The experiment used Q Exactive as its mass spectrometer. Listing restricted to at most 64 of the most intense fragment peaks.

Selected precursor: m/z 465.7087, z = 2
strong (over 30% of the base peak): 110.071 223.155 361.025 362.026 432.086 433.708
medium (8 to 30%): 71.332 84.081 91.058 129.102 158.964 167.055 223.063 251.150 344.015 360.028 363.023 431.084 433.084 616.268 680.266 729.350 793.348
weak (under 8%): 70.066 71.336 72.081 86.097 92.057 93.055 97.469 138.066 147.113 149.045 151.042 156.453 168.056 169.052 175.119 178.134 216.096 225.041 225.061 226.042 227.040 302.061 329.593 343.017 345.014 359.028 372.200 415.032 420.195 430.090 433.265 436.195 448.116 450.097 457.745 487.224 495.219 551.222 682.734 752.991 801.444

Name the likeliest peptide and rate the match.
HIEDGM[+15.9949]GR 99%

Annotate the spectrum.
110.071,immonium H
223.155,a(2)
433.708,precursor-64^2
251.150,b(2)
616.268,y(6)-64
680.266,y(6)
729.350,y(7)-64
793.348,y(7)
372.200,y(4)-64
436.195,y(4)
86.097,immonium L/I
551.222,y(5)
175.119,y(1)
487.224,y(5)-64
495.219,b(4)